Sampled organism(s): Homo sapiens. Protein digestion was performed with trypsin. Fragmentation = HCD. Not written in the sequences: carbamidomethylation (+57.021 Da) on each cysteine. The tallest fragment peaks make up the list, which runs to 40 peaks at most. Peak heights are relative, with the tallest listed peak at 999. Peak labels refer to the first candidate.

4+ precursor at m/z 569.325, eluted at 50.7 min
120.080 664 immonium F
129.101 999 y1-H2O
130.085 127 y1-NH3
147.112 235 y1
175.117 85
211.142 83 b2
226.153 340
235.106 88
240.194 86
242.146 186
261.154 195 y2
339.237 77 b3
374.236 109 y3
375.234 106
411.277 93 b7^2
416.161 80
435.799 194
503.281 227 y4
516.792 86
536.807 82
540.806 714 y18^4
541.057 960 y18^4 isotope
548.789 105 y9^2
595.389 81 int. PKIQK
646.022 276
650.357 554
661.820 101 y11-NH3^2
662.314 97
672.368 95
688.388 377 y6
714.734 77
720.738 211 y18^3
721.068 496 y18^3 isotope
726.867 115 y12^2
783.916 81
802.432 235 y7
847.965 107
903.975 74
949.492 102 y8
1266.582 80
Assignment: IPKIQKLLQDFFNGKELNK isolated at M+1
Est. probability: 0.90
Mods: none
Molecular formula: C106H173N27O28
Order taken from the database: I4-L7, L8-D10, G14-K15